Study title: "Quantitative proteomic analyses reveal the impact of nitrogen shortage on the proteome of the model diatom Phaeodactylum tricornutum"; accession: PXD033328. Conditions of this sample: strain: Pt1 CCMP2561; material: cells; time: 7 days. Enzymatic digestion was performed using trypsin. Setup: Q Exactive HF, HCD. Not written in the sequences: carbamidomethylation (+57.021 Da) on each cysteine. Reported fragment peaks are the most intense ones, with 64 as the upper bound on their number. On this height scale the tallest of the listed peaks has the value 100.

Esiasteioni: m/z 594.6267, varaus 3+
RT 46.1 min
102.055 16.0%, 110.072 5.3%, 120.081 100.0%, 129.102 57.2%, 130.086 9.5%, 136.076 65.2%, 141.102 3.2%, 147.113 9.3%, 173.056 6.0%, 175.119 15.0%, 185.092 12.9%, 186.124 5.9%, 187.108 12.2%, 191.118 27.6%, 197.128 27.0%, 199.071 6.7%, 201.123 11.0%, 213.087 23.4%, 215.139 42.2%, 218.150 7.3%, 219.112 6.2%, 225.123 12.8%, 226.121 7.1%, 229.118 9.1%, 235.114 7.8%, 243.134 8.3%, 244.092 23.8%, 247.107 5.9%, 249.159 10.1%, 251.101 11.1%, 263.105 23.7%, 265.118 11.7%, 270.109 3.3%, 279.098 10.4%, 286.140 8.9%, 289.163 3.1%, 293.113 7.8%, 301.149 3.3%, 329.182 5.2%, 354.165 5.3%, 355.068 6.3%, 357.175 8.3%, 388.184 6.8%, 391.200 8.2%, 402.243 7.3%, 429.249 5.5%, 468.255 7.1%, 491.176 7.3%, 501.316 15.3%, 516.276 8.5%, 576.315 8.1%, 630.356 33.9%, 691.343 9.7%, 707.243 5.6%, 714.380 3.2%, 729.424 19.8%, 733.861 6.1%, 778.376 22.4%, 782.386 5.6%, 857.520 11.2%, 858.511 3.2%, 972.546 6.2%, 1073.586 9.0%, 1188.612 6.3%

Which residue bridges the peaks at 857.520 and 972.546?
The gap comes to 115.026. The residue that fits is aspartate (D), residue mass 115.027.

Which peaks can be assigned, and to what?
102.055 E immonium | 120.081 F immonium | 136.076 Y immonium | 175.119 y1 | 191.118 a2 | 219.112 b2 | 289.163 y2 | 402.243 y3 | 491.176 internal-PDYD | 501.316 y4 | 630.356 y5 | 729.424 y6 | 733.861 y12^2 | 782.386 y13^2 | 857.520 y7 | 972.546 y8 | 1073.586 y9 | 1188.612 y10

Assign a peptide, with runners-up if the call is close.
FAPDYDTDKVEVLNR, high, 99%

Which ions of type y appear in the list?
y1, y2, y3, y4, y5, y6, y7, y8, y9, y10, y12 and y13.

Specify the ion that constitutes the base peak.
m/z 120.081, ion F immonium, the immonium ion of phenylalanine.

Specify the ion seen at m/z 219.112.
Peak at m/z 219.112, assigned b2: the first 2 residues (FA), charge 1+.

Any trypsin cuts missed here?
missed=1; after K9.